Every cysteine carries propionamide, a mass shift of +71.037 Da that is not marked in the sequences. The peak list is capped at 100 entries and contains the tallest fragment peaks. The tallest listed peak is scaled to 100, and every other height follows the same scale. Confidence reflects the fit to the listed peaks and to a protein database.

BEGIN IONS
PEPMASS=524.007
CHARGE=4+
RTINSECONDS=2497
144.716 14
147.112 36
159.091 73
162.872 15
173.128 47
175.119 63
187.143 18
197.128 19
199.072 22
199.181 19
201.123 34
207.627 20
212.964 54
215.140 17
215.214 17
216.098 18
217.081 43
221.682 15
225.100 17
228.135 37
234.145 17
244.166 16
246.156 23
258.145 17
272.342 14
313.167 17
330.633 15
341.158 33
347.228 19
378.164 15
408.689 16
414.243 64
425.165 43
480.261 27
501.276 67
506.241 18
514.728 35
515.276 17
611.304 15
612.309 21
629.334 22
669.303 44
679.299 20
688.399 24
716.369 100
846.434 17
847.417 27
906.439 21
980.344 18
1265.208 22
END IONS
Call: GAVEAAHQAAPGWMSQSPAAR - 90%
Chemical formula: C89H137N29O28S
Intensity explained: 40%
Bond coverage: 9 of 20
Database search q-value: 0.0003
Species: Bos taurus
Observed mass: 2091.999 Da
Residues whose order the peaks leave open: G1-V3, E4-A10, P11-W13, P18-A19
Labelled peaks: 159.091 -> imm W, 175.119 -> y1, 207.627 -> y4^2, 228.135 -> b3, 246.156 -> y2, 341.158 -> int. PGW, 414.243 -> y4, 501.276 -> y5, 612.309 -> y6-NH3, 629.334 -> y6, 716.369 -> y7, 847.417 -> y8, 906.439 -> b10

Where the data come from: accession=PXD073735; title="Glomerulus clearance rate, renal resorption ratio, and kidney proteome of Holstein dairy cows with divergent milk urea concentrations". The sample was prepared from Bos taurus. The sample: strain: German Holstein; material: kidney cortex and medulla; medium: total mixed ration, 15% crude protein. Proteins were proteolysed with trypsin. Instrument used: Q Exactive HF.